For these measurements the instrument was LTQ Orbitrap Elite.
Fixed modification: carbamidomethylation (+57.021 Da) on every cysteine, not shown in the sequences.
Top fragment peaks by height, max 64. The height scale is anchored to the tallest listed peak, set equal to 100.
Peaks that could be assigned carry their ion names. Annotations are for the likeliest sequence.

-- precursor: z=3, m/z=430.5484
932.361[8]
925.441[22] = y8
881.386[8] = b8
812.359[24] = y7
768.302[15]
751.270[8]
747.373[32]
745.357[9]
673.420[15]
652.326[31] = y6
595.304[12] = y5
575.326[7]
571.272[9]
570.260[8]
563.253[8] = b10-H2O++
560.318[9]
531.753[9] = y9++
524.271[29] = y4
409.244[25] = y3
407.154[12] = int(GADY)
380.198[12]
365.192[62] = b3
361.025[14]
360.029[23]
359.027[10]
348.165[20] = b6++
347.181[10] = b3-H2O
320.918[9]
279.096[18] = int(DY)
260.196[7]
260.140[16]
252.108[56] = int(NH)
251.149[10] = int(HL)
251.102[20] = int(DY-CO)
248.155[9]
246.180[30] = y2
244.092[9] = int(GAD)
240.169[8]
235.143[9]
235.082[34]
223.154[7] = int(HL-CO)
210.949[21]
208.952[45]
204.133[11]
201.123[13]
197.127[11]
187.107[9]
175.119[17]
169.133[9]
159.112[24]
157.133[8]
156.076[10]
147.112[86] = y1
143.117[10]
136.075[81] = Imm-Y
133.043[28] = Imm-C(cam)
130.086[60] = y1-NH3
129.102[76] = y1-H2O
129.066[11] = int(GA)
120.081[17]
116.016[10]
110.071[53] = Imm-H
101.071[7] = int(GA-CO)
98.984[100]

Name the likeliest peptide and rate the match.
LNHLCGADYVK
How sure: secure, 99%

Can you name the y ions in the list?
y1, y2, y3, y4, y5, y6, y7, y8 and y9.

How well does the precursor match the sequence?
The expected m/z is 430.5484, making the error 0.0 ppm.

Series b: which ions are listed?
b3, b6 and b8.

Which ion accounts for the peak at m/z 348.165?
The signal at m/z 348.165 corresponds to b6++, namely the first 6 residues (LNHLCG), charge 2+.